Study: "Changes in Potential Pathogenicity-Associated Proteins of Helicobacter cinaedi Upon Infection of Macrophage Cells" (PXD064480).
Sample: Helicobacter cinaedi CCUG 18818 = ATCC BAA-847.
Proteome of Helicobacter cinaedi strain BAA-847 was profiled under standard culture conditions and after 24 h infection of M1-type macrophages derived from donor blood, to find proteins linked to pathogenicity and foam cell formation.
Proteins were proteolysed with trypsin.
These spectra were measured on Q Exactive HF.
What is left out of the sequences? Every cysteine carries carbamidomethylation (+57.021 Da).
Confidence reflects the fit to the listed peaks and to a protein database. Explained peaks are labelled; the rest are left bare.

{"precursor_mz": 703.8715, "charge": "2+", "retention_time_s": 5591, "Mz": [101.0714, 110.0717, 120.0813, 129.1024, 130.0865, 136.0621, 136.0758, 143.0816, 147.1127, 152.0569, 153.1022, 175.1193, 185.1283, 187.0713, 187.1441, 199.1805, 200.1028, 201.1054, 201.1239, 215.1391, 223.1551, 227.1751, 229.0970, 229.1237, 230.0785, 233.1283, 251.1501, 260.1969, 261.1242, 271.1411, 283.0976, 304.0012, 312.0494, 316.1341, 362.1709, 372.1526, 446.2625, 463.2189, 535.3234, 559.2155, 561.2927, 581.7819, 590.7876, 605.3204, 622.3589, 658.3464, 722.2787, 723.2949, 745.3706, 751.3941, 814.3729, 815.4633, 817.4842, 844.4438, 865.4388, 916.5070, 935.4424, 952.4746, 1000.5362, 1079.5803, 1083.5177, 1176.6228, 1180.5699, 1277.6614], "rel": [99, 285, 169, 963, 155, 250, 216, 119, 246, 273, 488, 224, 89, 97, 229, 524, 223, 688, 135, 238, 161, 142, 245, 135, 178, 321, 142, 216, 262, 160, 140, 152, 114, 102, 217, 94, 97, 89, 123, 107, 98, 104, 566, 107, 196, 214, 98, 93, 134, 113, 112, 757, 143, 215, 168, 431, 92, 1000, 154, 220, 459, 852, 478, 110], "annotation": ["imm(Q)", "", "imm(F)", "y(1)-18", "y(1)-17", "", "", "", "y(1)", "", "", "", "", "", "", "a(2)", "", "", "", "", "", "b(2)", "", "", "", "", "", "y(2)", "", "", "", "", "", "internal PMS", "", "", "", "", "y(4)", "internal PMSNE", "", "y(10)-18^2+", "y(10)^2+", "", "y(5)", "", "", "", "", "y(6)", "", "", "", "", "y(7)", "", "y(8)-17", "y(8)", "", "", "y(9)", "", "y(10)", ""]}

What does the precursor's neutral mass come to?
Mass (neutral) 1405.728 Da, computed as (m/z − 1.00728) × 2.

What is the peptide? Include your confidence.
#1 LIPMSNESFQLK (99%)

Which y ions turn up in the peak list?
y1, y2, y4, y5, y6, y7, y8, y9 and y10.

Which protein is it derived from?
Cytolethal distending toxin subunit A (HCBAA847_0732, A0AAI8MLM7), residues 205 to 216.

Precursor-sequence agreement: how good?
Theory gives m/z 703.8710; the error is then +0.6 ppm.

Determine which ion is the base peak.
Assignment for m/z 952.4746: y(8), i.e. the last 8 residues (SNESFQLK), charge 1+.